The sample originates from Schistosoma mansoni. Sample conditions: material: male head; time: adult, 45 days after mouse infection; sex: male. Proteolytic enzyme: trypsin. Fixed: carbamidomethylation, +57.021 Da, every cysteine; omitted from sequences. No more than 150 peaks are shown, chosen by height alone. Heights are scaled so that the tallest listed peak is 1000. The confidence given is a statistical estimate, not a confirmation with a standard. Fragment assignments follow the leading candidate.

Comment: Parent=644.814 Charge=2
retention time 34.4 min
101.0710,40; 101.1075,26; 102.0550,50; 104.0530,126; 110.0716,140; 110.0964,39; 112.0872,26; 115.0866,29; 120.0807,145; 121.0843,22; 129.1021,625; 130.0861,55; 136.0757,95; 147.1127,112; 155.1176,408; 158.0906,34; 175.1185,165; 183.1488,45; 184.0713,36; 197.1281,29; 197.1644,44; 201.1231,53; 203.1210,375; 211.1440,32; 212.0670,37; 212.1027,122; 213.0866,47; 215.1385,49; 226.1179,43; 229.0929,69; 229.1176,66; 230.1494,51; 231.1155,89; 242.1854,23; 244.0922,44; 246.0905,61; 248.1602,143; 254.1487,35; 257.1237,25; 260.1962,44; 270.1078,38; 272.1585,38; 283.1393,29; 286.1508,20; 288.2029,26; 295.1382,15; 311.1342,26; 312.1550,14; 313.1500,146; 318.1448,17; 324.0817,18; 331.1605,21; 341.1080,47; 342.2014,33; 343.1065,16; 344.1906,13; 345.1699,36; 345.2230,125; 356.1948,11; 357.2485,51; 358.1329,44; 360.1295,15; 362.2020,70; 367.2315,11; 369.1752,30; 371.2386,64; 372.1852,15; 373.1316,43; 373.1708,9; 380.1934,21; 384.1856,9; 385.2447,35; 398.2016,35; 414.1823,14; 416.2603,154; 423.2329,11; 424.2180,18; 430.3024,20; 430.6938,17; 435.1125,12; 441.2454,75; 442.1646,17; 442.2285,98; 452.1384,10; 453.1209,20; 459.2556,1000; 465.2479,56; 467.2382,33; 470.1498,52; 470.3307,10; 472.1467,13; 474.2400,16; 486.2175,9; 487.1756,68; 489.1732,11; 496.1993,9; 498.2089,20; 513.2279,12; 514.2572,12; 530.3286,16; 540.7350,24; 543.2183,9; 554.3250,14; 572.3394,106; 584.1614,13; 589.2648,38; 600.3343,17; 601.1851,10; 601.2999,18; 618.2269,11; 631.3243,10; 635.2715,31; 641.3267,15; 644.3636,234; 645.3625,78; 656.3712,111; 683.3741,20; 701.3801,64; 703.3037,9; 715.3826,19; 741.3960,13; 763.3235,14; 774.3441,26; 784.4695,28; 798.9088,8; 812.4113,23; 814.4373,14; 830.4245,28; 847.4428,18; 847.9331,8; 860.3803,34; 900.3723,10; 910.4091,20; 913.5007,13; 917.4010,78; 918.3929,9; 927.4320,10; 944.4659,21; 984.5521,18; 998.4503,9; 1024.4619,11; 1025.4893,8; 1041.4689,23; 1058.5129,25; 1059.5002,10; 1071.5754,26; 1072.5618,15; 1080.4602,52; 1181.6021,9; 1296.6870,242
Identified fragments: 147.1127 (y1); 248.1602 (y2); 362.2020 (y3); 459.2556 (y4); 572.3394 (y5); 701.3801 (y6); 830.4245 (y7); 944.4659 (y8); 1058.5129 (y9); 231.1155 (b2); 1041.4689 (b9); 129.1021 (y1-H2O); 130.0861 (y1-NH3); 230.1494 (y2-H2O); 344.1906 (y3-H2O); 441.2454 (y4-H2O); 442.2285 (y4-NH3); 554.3250 (y5-H2O); 683.3741 (y6-H2O); 812.4113 (y7-H2O); 203.1210 (a2); 295.1382 (int(PNT-H2O)); 313.1500 (int(PNT)); 358.1329 (int(NNE)); 486.2175 (int(NEEI)); 487.1756 (int(NNEE)); 489.1732 (int(MNNE)); 101.1075 (imm. K); 102.0550 (imm. E); 104.0530 (imm. M)
Candidates, best first:
1) VMNNEEIPNTK: 0.99
Modifications: none
Chemical formula: C53H89N15O20S
Monoisotopic mass: 1287.6129 Da
Share of listed intensity explained: 42%
Bonds covered: 9 of 10
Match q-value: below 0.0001
Precursor neutral mass: 1287.613 Da
Order taken from the database: V1-M2
Looks chimeric with: KIPDGKPQSAEKPVDIGR [z=3] - 175.1185 (y1); 242.1854 (b2); 345.2230 (y3); 656.3712 (y6); 784.4695 (y7); 984.5521 (y9); 1071.5754 (y10); 1296.6870 (y12)